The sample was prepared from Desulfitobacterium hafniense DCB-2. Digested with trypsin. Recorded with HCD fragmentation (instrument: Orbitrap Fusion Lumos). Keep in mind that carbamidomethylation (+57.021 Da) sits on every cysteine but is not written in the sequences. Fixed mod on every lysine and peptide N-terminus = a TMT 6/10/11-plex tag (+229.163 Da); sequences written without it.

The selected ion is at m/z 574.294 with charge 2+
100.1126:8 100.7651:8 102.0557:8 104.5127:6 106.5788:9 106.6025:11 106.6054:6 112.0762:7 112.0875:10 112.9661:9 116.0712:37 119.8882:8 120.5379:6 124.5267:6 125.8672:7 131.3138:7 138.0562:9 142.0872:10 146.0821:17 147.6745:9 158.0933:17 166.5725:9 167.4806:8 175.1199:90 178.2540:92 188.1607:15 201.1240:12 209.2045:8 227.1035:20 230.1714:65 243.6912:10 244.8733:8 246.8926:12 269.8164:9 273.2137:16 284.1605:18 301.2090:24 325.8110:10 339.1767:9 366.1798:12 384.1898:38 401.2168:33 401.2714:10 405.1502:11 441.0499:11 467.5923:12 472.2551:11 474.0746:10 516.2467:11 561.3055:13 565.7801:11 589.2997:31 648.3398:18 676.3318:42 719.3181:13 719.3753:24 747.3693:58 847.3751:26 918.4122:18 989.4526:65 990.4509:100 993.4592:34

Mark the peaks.
175.1199 → y(1) +R
401.2168 → y(3) +PE
472.2551 → y(4) +A
719.3181 → y(6) +CS
847.3751 → y(7) +Q
301.2090 → b(1) +A
589.2997 → b(3) +QC
676.3318 → b(4) +S
747.3693 → b(5) +A
158.0933 → y(1)-17
384.1898 → y(3)-17
273.2137 → a(1)
401.2714 → a(2)
561.3055 → a(3)
648.3398 → a(4)
719.3753 → a(5)
565.7801 → parent-17^2
102.0557 → imm(E)
112.0875 → imm(R-17)
230.1714 → whole tag

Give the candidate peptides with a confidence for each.
* AQCSAPER | 99%

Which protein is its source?
DNA alkylation repair protein (Dhaf_2175, B8FSJ8), residues 76 to 83.

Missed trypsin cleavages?
The peptide contains none.

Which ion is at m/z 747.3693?
That's b(5) at m/z 747.3693, in other words the first 5 residues (AQCSA), charge 1+.

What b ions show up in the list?
b1, b3, b4 and b5.